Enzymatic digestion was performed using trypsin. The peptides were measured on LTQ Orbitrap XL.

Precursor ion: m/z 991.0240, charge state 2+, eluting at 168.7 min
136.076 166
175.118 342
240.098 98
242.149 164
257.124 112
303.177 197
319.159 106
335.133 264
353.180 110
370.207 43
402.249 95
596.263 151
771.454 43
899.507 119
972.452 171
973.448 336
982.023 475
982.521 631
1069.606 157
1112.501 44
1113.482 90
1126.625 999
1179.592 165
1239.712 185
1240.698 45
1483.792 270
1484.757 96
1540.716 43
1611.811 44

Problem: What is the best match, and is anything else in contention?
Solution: QQLQDEIGGLQQQLVQR
Posterior probability: 99%

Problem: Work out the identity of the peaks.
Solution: y1 +R at 175.118, y2 +Q at 303.177, y3 +V at 402.249, y6 +QQL at 771.454, y7 +Q at 899.507, y9 +GL at 1069.606, y10 +G at 1126.625, y11 +I at 1239.712, y13 +DE at 1483.792, b2 +QQ at 257.124, b3 +L at 370.207, b2-NH3 at 240.098, b3-NH3 at 353.180, b5-NH3 at 596.263, prec-H2O^2 at 982.023, prec-NH3^2 at 982.521, int. QL at 242.149

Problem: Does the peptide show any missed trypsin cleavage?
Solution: No, none.